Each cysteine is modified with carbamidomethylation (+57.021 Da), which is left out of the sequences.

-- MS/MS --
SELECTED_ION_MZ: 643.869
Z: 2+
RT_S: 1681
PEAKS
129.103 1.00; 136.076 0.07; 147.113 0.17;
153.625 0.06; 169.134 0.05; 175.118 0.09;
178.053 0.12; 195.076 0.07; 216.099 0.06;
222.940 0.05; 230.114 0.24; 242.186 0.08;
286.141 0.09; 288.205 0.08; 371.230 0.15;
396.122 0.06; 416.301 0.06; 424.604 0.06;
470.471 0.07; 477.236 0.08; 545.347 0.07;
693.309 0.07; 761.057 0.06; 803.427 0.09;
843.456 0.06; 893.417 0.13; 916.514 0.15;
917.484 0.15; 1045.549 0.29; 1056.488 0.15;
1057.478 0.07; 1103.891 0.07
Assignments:
147.11 → y1 +K
416.30 → y3 +IR
545.35 → y4 +E
803.43 → y6 +EE
916.51 → y7 +L
1045.55 → y8 +E
242.19 → b2 +LK
371.23 → b3 +E
129.10 → y1-H2O
Match: LKELEEEIRK [high, 99%]
Mods: none
Theoretical neutral mass: 1285.7242 Da
Bonds covered: 6 of 9
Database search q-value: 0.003
Neutral mass: 1285.723 Da
Order taken from the database: L1-K2, I8-R9

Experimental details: Experimental condition: organism: Clostridium kluyveri-dominated enrichment culture; material: cell pellet; medium: mineral medium. enzyme=trypsin. Instrument: Q Exactive, HCD.